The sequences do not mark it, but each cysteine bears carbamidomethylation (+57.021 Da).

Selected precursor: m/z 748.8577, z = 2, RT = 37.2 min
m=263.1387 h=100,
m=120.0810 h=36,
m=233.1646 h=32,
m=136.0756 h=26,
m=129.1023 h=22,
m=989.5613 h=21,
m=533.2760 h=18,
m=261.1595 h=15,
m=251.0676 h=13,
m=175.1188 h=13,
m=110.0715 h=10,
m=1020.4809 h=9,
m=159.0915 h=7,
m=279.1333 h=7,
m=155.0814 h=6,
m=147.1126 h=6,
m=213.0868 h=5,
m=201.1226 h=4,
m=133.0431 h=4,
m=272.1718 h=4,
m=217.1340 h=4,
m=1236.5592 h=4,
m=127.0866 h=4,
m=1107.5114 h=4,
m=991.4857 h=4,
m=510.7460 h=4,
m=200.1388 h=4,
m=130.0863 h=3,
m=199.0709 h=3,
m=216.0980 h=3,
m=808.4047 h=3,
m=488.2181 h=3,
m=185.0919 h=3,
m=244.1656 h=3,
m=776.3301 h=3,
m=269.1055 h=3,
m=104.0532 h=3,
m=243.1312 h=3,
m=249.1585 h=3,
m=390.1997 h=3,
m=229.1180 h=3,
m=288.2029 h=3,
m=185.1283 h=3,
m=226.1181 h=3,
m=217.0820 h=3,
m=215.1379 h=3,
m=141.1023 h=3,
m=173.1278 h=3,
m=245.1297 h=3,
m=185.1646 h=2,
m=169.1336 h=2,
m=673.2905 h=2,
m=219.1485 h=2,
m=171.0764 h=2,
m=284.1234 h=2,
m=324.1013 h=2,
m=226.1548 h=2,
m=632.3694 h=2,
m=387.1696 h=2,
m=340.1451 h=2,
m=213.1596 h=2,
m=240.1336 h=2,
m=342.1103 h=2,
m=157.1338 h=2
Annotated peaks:
* 147.1126 = y1 +K
* 533.2760 = y5
* 808.4047 = y7 +FQ
* 1020.4809 = y9 +PD
* 510.7460 = y9++
* 1107.5114 = y10 +S
* 1236.5592 = y11 +E
* 261.1595 = b2 +FL
* 390.1997 = b3 +E
* 129.1023 = y1-H2O
* 130.0863 = y1-NH3
* 200.1388 = y2-H2O
* 201.1226 = y2-NH3
* 233.1646 = a2
* 387.1696 = PSMA internal
* 104.0532 = imm M
* 120.0810 = imm F
Proposed peptide: FLESPDFQPSMAK, secure
Molecular formula: C68H101N15O21S
Calculated monoisotopic mass: 1495.7017 Da
Bond coverage: 6 of 12
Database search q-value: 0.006

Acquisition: Experimental condition: organism: Heteractis magnifica; material: tentacle tissue. The digestion used trypsin. The peptide ions were fragmented by HCD; the mass spectrometer was Q Exactive.